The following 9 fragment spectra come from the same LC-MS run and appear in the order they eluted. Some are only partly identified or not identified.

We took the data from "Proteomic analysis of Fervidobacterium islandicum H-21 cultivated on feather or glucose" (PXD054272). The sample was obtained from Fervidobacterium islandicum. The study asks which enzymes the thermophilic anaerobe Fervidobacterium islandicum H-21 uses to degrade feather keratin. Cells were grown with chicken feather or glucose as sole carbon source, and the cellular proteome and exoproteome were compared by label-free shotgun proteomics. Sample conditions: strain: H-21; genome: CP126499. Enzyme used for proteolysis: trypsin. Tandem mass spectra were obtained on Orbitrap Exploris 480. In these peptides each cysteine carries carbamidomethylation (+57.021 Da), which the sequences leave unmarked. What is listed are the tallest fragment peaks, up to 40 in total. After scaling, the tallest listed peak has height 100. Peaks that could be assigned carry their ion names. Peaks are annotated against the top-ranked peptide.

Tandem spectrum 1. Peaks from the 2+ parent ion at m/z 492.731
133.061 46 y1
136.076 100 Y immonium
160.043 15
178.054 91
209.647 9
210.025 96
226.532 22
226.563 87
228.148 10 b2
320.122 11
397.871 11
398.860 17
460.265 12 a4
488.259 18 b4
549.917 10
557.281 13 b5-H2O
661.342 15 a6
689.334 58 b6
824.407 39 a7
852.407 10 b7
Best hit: RAPYSNYN
Reliability: firm, 98%
Calculated monoisotopic mass: 983.4461 Da | Cleavages seen: 4 of 7 | Species: Fervidobacterium islandicum

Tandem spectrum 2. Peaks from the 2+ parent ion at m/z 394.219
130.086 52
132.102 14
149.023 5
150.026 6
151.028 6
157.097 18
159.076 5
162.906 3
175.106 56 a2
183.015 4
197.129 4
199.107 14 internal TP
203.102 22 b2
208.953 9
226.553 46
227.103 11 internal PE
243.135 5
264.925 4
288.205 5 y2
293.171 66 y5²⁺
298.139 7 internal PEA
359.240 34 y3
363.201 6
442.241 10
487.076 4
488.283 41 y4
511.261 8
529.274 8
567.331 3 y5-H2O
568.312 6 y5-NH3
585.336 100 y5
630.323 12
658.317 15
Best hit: TTPEAIR
Reliability: good, 95%
Calculated monoisotopic mass: 786.4236 Da | Cleavages seen: 4 of 6 | Species: Fervidobacterium islandicum

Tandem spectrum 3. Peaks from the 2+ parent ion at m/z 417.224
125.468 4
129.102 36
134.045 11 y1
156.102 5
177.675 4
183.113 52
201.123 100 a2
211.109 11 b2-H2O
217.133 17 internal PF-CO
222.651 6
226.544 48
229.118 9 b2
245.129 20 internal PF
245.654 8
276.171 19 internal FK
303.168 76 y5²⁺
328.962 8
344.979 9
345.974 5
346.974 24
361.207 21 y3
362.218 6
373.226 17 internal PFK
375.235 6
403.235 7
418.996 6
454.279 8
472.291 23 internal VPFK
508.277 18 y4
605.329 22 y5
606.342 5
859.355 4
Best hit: EVPFKVD
Reliability: good, 95%
Calculated monoisotopic mass: 832.4331 Da | Cleavages seen: 4 of 6 | Species: Fervidobacterium islandicum

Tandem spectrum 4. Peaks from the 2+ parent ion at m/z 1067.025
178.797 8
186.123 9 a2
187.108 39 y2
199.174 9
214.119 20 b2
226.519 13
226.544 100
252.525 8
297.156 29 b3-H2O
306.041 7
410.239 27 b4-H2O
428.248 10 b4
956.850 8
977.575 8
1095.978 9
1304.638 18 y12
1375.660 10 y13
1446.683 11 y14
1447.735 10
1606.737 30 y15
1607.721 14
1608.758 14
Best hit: NVTLVCAAGNENRPSLSYPA
Reliability: good, 90%
Calculated monoisotopic mass: 2132.0321 Da | Cleavages seen: 7 of 19 | Species: Fervidobacterium islandicum

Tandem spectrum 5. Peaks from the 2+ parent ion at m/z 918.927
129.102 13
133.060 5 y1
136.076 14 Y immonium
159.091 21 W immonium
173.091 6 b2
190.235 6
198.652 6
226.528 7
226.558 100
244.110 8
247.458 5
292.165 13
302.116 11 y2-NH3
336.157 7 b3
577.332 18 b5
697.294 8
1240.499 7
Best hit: TAYKIPGYTYDSTGWN
Reliability: good, 85%
Alternative assignments: another sequence or form (speculative, 15%)
Calculated monoisotopic mass: 1835.8366 Da | Cleavages seen: 4 of 15 | Species: Fervidobacterium islandicum

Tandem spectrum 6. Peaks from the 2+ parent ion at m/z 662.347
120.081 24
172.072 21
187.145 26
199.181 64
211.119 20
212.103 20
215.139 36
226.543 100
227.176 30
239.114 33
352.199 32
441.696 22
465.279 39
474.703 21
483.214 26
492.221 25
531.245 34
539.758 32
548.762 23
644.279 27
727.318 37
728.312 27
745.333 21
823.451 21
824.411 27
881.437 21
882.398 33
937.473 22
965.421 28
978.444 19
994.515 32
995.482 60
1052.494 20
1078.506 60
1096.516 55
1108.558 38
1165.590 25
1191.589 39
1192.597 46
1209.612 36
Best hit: unidentified

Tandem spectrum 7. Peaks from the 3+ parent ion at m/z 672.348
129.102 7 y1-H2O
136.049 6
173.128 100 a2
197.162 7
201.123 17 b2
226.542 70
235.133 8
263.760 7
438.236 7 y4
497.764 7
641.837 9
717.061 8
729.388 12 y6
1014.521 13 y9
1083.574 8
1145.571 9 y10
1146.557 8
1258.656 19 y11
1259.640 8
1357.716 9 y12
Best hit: SLGGSGAQVLMDAVKYAYGK
Reliability: good, 90%
Calculated monoisotopic mass: 2014.0194 Da | Cleavages seen: 7 of 19 | Species: Fervidobacterium islandicum

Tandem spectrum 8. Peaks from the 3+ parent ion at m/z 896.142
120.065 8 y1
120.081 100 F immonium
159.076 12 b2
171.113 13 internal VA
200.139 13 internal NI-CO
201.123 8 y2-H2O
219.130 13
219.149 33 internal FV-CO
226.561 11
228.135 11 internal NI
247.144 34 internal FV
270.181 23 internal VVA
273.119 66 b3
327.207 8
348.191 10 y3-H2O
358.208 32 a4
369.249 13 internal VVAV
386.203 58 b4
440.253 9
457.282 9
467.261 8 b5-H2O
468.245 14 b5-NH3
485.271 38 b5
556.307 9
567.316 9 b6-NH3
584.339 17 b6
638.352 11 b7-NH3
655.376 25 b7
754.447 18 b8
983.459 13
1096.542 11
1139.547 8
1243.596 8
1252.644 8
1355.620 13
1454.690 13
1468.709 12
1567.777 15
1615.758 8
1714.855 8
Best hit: SANIVVAVVDTGVSFTHPDLQGIFVT
Reliability: good, 90%
Calculated monoisotopic mass: 2685.4014 Da | Cleavages seen: 8 of 25 | Species: Fervidobacterium islandicum

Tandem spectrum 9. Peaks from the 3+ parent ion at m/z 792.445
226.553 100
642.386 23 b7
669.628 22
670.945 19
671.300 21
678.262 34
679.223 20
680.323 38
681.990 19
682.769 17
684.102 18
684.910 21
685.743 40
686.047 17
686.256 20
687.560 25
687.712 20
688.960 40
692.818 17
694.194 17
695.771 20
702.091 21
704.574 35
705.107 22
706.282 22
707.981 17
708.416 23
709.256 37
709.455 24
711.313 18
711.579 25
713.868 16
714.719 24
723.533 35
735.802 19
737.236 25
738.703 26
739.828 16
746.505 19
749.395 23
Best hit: VSAIIGTYSSALGIPGAEIANKNK isolated at M+1
Reliability: tentative, 45%
Alternative assignments: another sequence or form (tentative, 55%)